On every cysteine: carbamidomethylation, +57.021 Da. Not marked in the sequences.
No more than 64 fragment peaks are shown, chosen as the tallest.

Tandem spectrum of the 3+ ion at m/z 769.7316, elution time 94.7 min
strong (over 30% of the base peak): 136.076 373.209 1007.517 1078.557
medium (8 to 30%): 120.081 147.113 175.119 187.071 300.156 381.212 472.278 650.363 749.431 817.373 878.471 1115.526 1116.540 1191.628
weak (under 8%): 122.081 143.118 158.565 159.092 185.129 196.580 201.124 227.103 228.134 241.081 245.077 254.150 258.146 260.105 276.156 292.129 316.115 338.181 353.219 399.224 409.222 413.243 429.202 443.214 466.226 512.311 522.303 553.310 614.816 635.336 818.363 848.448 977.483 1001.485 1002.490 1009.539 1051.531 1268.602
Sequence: EGLVLLADEVYQENVYVPEK (99%)
PTMs: none
Formula: C105H163N23O35
Explained intensity: 49%
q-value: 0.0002
Organism: Solanum lycopersicum
Precursor neutral mass: 2306.173 Da
Identified fragments: 136.076 -> immonium Y, 147.113 -> y1, 185.129 -> internal LA, 187.071 -> b2, 227.103 -> internal PE, 245.077 -> internal DE, 258.146 -> y2-H2O, 276.156 -> y2, 292.129 -> internal YQ, 300.156 -> b3, 316.115 -> internal ADE, 373.209 -> y3, 381.212 -> b4-H2O, 399.224 -> b4, 413.243 -> internal LLAD, 472.278 -> y4, 512.311 -> b5, 635.336 -> y5, 848.448 -> y7, 977.483 -> y8, 1268.602 -> y10

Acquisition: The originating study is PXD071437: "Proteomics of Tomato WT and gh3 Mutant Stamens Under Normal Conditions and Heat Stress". The sample was taken from Solanum lycopersicum. Recorded for this sample: strain: Micro-Tom; material: stamens from 10 mm floral buds. Proteins were cut into peptides with trypsin. Note that the instrument was Q Exactive.